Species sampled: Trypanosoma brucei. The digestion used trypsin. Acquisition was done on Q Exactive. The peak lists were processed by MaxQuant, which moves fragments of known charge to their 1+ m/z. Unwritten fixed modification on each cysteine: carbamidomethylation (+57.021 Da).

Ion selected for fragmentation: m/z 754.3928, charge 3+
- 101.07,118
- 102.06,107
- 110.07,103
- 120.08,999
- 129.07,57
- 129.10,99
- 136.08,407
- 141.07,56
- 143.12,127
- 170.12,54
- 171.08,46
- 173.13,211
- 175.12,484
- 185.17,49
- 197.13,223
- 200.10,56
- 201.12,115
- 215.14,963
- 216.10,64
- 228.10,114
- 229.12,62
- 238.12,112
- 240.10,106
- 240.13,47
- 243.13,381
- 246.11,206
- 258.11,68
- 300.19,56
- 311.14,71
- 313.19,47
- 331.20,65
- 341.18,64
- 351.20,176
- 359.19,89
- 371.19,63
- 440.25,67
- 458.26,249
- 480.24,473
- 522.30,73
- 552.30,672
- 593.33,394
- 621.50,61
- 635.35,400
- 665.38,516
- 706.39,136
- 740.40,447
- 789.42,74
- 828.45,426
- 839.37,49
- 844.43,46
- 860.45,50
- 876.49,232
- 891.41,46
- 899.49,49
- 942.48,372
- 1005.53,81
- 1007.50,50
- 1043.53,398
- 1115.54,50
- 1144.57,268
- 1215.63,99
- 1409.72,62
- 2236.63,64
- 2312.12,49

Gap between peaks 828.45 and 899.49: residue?
Observed 71.04, residue mass 71.04, matched to alanine (A).

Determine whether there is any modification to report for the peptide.
Nope.

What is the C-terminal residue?
Arginine (R).

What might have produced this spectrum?
1. TGSLVIEQAFATTNYIFMVR: near certain, 99%

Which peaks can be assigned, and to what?
imm(Q) = 101.07, imm(E) = 102.06, imm(F) = 120.08, imm(Y) = 136.08, b2-18 = 141.07, SL-28 internal = 173.13, y1 = 175.12, QA internal = 200.10, SL internal = 201.12, IE-28 internal = 215.14, TN internal = 216.10, b3-18 = 228.10, EQ-18 internal = 240.10, IE internal = 243.13, b3 = 246.11, EQ internal = 258.11, SLV internal = 300.19, a4 = 331.20, b4-18 = 341.18, b4 = 359.19, IEQ internal = 371.19, b5-18 = 440.25, b5 = 458.26, y4 = 552.30, y5 = 665.38, b8 = 828.45, b9 = 899.49, y7 = 942.48, y8 = 1043.53, y9 = 1144.57, y10 = 1215.63

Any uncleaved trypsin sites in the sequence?
No.

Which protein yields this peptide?
DUF2817 domain-containing protein (Tb06.26G9.1010, Q586Z8), residues 323 to 342.

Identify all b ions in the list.
b3, b4, b5, b8 and b9.

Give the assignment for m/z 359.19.
mz=359.19; ion=b4; description=the first 4 residues (TGSL), charge 1+